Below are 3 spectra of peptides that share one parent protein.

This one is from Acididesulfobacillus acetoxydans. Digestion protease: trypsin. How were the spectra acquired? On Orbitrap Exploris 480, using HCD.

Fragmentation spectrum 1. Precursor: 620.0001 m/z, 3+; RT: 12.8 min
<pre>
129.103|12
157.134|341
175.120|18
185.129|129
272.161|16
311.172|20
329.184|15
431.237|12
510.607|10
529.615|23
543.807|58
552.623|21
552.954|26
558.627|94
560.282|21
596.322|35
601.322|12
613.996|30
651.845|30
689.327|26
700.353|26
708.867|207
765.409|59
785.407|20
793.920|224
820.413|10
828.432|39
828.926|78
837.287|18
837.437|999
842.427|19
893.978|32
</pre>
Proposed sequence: ALSGINTDRLKEEQQR 99%
Matched peaks: y14^2+ (837.44), a2 (157.13), y13^2+ (793.92), y11^2+ (708.87), b2 (185.13), y14^3+ (558.63), y14-17^2+ (828.93), y12^2+ (765.41), y8^2+ (543.81), y14-18^2+ (828.43), y15^3+ (596.32), y15^2+ (893.98), y10^2+ (651.85), parent-18^3+ (614.00), y5 (689.33), y11-17^2+ (700.35), y13^3+ (529.62), y4 (560.28), b4-18 (311.17), y13-17^2+ (785.41), y1 (175.12), b3 (272.16), b4 (329.18), y3 (431.24), y9^2+ (601.32)

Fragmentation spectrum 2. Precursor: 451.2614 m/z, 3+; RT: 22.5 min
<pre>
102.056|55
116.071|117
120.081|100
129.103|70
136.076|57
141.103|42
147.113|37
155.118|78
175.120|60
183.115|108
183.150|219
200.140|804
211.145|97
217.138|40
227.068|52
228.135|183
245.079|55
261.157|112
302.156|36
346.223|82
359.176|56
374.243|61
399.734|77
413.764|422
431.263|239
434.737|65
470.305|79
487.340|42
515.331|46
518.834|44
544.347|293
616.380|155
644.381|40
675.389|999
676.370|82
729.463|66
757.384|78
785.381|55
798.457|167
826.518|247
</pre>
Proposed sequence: EDAPLPIELAKR 99%
Matched peaks: y7^2+ (413.76), y7 (826.52), y5 (616.38), y9^3+ (346.22), y8^2+ (470.31), y6 (729.46), y1 (175.12), b2 (245.08), a1 (102.06), b2-18 (227.07), y9^2+ (518.83), y4 (487.34)
Further peaks fit a co-eluting peptide: NIMIGLGGK, 2+, precursor 451.76. Ions: y1 (147.11), b2 (228.14), y3 (261.16), b3 (359.18), y4 (374.24), y5 (431.26), y6 (544.35), y7 (675.39)

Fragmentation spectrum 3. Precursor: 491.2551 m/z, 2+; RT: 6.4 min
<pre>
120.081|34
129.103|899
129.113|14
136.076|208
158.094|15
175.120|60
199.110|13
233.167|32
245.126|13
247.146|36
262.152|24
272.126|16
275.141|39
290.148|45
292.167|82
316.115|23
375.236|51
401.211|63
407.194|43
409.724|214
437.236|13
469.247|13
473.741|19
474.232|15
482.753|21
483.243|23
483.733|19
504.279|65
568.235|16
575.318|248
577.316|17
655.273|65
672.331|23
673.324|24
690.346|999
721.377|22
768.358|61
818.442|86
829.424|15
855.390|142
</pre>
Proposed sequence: YKDAELSR 99%
Matched peaks: y6 (690.35), y5 (575.32), y7^2+ (409.72), immonium Y (136.08), y7 (818.44), b2 (292.17), y4 (504.28), y7-17^2+ (401.21), y1 (175.12), y3 (375.24), b3 (407.19), b2-17 (275.14), y6-17 (673.32), y2 (262.15), y6-18 (672.33), int DAE (316.12), y1-17 (158.09), immonium R (129.11), y2-17 (245.13)

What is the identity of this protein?
Selenocysteine-specific elongation factor (DEACI_0437, A0A8S0W1S3).

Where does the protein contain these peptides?
ALSGINTDRLKEEQQR (24-39), YKDAELSR (366-373), EDAPLPIELAKR (506-517).

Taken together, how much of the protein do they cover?
Residue count: 36 covered of 631 total (6%).